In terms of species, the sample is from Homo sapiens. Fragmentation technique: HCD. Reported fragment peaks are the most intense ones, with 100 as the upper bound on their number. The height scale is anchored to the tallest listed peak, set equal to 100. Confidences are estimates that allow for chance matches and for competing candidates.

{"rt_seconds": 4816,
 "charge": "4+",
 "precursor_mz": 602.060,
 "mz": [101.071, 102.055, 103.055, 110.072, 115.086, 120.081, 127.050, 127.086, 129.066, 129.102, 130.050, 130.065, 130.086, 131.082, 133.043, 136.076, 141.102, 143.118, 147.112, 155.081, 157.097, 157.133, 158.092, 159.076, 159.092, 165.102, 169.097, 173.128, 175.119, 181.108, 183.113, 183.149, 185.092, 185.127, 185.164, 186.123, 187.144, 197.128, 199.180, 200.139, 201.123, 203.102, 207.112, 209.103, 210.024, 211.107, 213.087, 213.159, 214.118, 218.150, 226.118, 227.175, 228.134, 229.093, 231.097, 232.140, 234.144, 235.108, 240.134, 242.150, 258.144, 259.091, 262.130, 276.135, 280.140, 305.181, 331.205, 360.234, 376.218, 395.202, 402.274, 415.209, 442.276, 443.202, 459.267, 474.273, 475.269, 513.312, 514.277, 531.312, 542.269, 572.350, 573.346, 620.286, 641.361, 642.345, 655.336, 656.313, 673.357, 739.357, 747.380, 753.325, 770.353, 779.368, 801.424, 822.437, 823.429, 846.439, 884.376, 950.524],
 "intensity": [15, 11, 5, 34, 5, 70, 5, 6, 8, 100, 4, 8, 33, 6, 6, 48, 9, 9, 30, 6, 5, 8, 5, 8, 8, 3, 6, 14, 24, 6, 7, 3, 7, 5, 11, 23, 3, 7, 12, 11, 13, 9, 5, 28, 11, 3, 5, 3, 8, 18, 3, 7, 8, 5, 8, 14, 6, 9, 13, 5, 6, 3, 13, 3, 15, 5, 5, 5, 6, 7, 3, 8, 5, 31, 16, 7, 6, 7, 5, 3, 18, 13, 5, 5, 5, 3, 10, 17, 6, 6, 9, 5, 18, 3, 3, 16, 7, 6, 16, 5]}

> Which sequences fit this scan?
HAAYVNNLNVTEEKYQEALAK
How sure: confident

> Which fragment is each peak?
147.112 -> y1 | 218.150 -> y2 | 402.274 -> y4 | 531.312 -> y5 | 822.437 -> y7 | 950.524 -> y8 | 655.336 -> y11^2+ | 209.103 -> b2 | 280.140 -> b3 | 443.202 -> b4 | 542.269 -> b5 | 656.313 -> b6 | 770.353 -> b7 | 129.102 -> y1-H2O | 130.086 -> y1-NH3 | 200.139 -> y2-H2O | 201.123 -> y2-NH3 | 641.361 -> y6-H2O | 642.345 -> y6-NH3 | 262.130 -> b3-H2O | 753.325 -> b7-NH3 | 181.108 -> a2 | 415.209 -> a4 | 514.277 -> a5 | 101.071 -> immonium Q | 102.055 -> immonium E | 110.072 -> immonium H | 136.076 -> immonium Y

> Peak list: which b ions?
b2, b3, b4, b5, b6 and b7.